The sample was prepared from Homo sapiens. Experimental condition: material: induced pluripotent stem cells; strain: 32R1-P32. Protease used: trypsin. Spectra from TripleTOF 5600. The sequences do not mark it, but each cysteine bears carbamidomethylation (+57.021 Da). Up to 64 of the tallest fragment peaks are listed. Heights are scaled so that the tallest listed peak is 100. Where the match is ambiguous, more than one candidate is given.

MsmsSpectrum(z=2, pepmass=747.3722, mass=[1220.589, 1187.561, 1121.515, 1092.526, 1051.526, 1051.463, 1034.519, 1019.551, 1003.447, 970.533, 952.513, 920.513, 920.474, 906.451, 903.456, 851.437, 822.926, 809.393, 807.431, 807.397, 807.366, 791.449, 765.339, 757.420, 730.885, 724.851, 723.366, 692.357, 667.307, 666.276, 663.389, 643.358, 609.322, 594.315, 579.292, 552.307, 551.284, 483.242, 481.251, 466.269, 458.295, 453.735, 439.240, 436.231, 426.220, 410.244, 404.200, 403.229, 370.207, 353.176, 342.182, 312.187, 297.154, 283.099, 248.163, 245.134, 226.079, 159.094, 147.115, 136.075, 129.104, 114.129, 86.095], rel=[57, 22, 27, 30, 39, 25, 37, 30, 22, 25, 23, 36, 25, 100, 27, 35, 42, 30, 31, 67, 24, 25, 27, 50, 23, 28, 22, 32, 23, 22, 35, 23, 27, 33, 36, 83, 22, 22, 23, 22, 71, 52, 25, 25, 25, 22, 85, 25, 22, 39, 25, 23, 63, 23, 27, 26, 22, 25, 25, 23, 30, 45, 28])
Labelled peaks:
- 147.115: y1
- 248.163: y2
- 807.366: y7
- 906.451: y8
- 453.735: y8++
- 1034.519: y9
- 129.104: y1-H2O
Best candidate: KEAMKVSSQPCTK, probability 90%
Chemical formula: C61H108N18O21S2
Calculated mass: 1492.7378 Da
Precursor error: -5.3 ppm
Intensity explained: 14%
Backbone bonds with an ion: 5 of 12
Organism: Homo sapiens
Order taken from the database: K1-M4, S7-C11